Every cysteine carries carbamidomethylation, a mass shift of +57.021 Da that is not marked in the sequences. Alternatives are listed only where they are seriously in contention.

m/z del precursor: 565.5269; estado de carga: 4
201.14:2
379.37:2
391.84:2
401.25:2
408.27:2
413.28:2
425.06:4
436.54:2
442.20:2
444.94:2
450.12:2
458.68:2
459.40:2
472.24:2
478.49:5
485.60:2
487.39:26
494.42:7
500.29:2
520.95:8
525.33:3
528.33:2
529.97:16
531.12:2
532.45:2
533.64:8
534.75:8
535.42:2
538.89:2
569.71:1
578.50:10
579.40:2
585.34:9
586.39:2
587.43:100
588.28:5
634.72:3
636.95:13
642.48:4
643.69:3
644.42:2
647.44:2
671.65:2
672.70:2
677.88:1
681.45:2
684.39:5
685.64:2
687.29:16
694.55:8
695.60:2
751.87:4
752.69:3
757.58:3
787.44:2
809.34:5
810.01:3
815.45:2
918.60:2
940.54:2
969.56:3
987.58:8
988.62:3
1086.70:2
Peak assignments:
- 413.28: y3+
- 528.33: y4+
- 585.34: y5+
- 684.39: y6+
- 487.39: y9++
- 587.43: y11++
- 636.95: y12++
- 694.55: y13++
- 751.87: y14++
- 809.34: y15++
- 687.29: y19+++
- 642.48: b6+
- 757.58: b7+
- 379.37: b7++
- 987.58: b9+
- 494.42: b9++
- 578.50: y11-H2O++
- 525.33: b5-H2O+
- 969.56: b9-H2O+
- 586.39: y5+ isotope
- 988.62: b9+ isotope
Plausible peptides:
1) SLKLTVDDDVAEGTMVGDHTR (prob. 0.99)
Mass error: -2.8 ppm
Explained intensity: 65%
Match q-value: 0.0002
Precursor neutral mass: 2258.078 Da

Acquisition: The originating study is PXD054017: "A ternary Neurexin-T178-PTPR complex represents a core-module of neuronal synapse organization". The study covers Mus musculus and Rattus norvegicus. Sample conditions: material: brain membrane fraction; treatment: affinity purification with anti-NRX1-3; method: Orbitrap Elite, CID top10. Cleaved with trypsin. Peptides were fragmented with CID. Fragments were measured at unit resolution, so match them within 0.5 m/z.